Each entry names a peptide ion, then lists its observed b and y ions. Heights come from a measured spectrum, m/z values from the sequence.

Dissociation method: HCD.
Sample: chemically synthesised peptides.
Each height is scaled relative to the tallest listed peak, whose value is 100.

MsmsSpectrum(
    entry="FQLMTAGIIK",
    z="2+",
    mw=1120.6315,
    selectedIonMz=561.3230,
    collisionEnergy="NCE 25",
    Mz=[147.113,260.197,276.134,389.218,430.302,487.789,501.340,520.259,602.387,733.428,846.512,974.570],
    h=[3,3,75,15,3,4,5,1,17,37,100,2],
    ion=["y1","y2","b2","b3","y4","y9^2","y5","b4","y6","y7","y8","y9"]
)

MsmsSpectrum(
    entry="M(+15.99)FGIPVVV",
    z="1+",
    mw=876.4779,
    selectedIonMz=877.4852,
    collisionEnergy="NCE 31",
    Mz=[217.155,295.111,316.223,352.133,413.276,465.217,526.360,562.269,661.338,760.406],
    h=[22,100,2,93,79,24,2,3,5,3],
    ion=["y2","b2","y3","b3","y4","b4","y5","b5","b6","b7"]
)

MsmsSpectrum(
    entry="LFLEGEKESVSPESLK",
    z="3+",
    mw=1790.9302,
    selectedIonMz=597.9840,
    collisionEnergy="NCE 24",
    Mz=[261.160,287.166,330.682,374.244,503.286,517.264,552.301,573.324,610.314,645.333,660.356,709.854,759.425,766.396,839.930,846.457,975.499,1033.520],
    h=[24,2,3,4,2,1,2,7,2,16,12,26,2,100,21,3,2,2],
    ion=["b2","y5^2","y6^2","b3","b4","b9^2","y10^2","y5","b11^2","y12^2","y6","y13^2","y7","y14^2","y15^2","y8","y9","b9"]
)

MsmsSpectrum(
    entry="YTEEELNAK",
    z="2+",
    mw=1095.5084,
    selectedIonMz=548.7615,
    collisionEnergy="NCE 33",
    Mz=[147.113,218.150,265.118,332.193,394.161,445.277,574.320,703.362,832.405],
    h=[10,10,38,31,5,21,23,46,100],
    ion=["y1","y2","b2","y3","b3","y4","y5","y6","y7"]
)